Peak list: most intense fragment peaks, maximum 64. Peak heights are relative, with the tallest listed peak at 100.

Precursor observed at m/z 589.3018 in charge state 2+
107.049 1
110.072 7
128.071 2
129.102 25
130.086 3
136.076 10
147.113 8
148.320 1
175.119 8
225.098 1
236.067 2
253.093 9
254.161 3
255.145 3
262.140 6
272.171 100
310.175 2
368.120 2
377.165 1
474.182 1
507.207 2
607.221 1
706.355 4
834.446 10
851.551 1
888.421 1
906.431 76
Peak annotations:
272.171: y2
906.431: b8
136.076: imm. Y
175.119: y1
255.145: y2-NH3
254.161: y2-H2O
888.421: b8-H2O
First choice: AEGYLTRDPR - 0.60
Precursor neutral mass: 1176.589 Da

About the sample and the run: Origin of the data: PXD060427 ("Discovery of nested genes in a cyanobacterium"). The material is from Synechocystis sp. PCC 6803. The study combined ribosome profiling and deep proteomics to identify nested genes in the cyanobacterium Synechocystis sp. PCC 6803. FLAG-tagged proteins, including nested-gene products and their host-gene products, with sfGFP-FLAG as control, were expressed from a rhamnose-inducible plasmid and subjected to anti-FLAG co-immunoprecipitation in triplicate. Recorded for this sample: strain: PCC 6803 wild type; material: cells; genotype: wild type carrying rhamnose-inducible FLAG-tagged protein plasmid; medium: CD medium, high-density cultivation; time: 24 h after rhamnose induction; extract: anti-FLAG co-immunoprecipitation eluate. Proteolysis was carried out with trypsin. The instrument used was Q Exactive HF. Fragment peaks have been charge-reduced to 1+ wherever their charge could be determined.